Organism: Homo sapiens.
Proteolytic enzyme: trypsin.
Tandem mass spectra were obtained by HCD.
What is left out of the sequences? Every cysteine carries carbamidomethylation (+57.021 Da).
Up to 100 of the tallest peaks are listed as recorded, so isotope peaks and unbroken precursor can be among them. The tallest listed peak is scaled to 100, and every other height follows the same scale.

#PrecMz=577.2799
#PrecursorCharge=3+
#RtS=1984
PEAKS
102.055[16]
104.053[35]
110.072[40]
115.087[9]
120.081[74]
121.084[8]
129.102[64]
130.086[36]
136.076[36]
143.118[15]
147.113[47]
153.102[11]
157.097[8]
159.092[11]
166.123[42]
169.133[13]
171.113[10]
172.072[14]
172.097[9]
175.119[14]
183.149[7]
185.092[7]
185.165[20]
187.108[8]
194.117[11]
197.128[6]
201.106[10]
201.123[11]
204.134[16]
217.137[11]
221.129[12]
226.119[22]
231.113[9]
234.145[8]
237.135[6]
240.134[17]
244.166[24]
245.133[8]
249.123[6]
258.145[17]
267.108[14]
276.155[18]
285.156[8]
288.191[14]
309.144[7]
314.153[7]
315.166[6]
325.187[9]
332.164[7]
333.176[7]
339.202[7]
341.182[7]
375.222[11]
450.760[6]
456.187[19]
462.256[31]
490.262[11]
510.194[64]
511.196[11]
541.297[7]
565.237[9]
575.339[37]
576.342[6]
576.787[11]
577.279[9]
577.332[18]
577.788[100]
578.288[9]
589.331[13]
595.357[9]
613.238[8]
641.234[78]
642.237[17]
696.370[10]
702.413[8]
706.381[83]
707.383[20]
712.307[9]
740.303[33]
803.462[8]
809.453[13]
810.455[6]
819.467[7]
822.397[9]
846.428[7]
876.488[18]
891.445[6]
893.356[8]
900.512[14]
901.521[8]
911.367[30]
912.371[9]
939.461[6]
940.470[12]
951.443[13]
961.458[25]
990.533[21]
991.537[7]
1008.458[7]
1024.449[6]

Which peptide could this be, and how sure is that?
HEQDMVNGIMLSVEK, 0.99

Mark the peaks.
ion	m/z
y6+	706.38
b5+	641.23
b4+	510.19
y1-H2O+	129.10
y1+	147.11
H immonium	110.07
y5+	575.34
y1-NH3+	130.09
M immonium	104.05
b6+	740.30
y4+	462.26
b8+	911.37
y9+	990.53
y6+ M+1	707.38
b8++	456.19
y2+	276.16
y8+	876.49
y2-H2O+	258.15
b5+ M+1	642.24
E immonium	102.06
int GI-CO	143.12
b2+	267.11
int NG	172.07
b4+ M+1	511.20
int IM-CO	217.14
int LS	201.12
y3+	375.22
int GI	171.11
b8+ M+1	912.37
precursor+++	577.28
a6+	712.31
int SV	187.11
b8-H2O+	893.36
int NGI	285.16
int IM	245.13
a5+	613.24
y9+ M+1	991.54
y7+	819.47
int MLS	332.16
int MLS-H2O	314.15
y5+ M+1	576.34
b9+	1024.45

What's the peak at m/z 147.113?
m/z 147.113 is y1+: the last residue (K), charge 1+.

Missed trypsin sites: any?
None were missed.

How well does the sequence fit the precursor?
Calculation gives m/z 577.2798, hence an error of +0.2 ppm.

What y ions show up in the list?
y1, y2, y3, y4, y5, y6, y7, y8 and y9.